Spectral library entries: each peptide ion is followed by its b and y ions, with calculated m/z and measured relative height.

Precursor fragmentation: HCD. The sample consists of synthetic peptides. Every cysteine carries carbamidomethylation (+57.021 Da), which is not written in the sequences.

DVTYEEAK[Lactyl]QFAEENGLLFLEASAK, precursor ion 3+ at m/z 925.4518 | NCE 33
147.113  93 y1
215.103  57 b2
218.150  82 y2
253.134  33 y5++
305.182  30 y3
316.150  88 b3
376.219  40 y4
505.262  37 y5
618.346  49 y6
765.414  100 y7
808.336  19 b7
878.498  88 y8
991.582  19 y9
1048.604  45 y10
1162.647  39 y11
1420.732  42 y13

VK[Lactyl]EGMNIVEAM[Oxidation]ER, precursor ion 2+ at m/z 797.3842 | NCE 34
175.119  14 y1
300.192  29 b2
304.162  4 y2
429.234  6 b3
451.197  100 y3
486.256  4 b4
522.234  49 y4
651.277  12 y5
750.345  20 y6
863.429  7 y7
977.472  14 y8
1165.534  17 y10
1294.577  23 y11

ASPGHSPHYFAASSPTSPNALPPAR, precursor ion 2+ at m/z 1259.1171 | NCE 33
175.119  13 y1
440.262  100 y4
450.210  15 b5
537.242  41 b6
553.346  11 y5
771.353  21 b8
835.478  23 y8
922.510  10 y9
934.417  11 b9
1120.611  47 y11
1152.522  11 b11
1180.083  36 y23++
1207.643  23 y12
1294.675  24 y13
1365.712  32 y14
1436.749  51 y15
1583.818  55 y16
1746.881  35 y17
1980.993  43 y19

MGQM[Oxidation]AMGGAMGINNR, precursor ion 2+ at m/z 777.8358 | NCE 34
175.119  38 y1
189.069  4 b2
289.162  6 y2
317.128  49 b3
403.205  19 y3
464.163  7 b4
516.289  4 y4
535.200  6 b5
573.310  24 y5
704.351  22 y6
775.388  12 y7
832.409  20 y8
889.431  100 y9
1020.471  54 y10
1091.508  40 y11
1238.544  13 y12

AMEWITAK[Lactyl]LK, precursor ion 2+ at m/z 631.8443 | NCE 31
147.113  100 y1
203.085  77 b2
260.197  32 y2
332.127  97 b3
373.245  2 y6++
460.313  24 y3
518.207  35 b4
531.350  24 y4
596.326  2 y9++
632.398  95 y5
745.482  49 y6
1060.604  12 y8

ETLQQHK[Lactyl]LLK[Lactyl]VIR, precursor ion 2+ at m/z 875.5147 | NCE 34
175.119  48 y1
231.098  20 b2
288.203  20 y2
344.182  5 b3
387.271  24 y3
472.240  7 b4
575.869  24 y8++
587.388  31 y4
600.299  5 b5
639.898  2 y9++
700.472  35 y5
703.928  5 y10++
737.358  11 b6
760.470  14 y11++
810.993  9 y12++
813.556  72 y6
937.474  20 b7
1013.672  89 y7
1050.558  12 b8
1150.731  100 y8
1163.642  12 b9
1278.789  49 y9
1363.758  7 b10
1406.848  21 y10
1462.826  3 b11
1519.932  4 y11

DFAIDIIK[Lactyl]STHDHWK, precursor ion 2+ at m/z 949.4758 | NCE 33
147.113  14 y1
263.103  89 b2
333.192  16 y2
334.140  100 b3
447.224  18 b4
470.251  19 y3
562.251  35 b5
585.278  12 y4
612.312  8 y9++
668.854  4 y10++
675.335  15 b6
722.337  12 y5
782.910  5 y12++
818.428  6 y13++
823.385  11 y6
910.417  42 y7
1110.533  48 y8
1223.617  43 y9
1336.701  17 y10
1428.701  5 b12
1451.728  43 y11
1564.812  12 y12
1565.759  5 b13
1635.849  4 y13

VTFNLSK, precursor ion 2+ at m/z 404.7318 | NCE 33
147.113  63 y1
201.123  43 b2
234.145  100 y2
347.229  72 y3
461.272  62 y4
462.235  8 b4
608.340  83 y5
709.388  92 y6

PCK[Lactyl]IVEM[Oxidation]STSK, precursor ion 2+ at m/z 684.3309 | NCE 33
147.113  27 y1
234.145  45 y2
335.193  22 y3
422.225  33 y4
555.789  3 y9++
569.260  35 y5
698.303  48 y6
797.371  100 y7
910.455  92 y8
1110.571  66 y9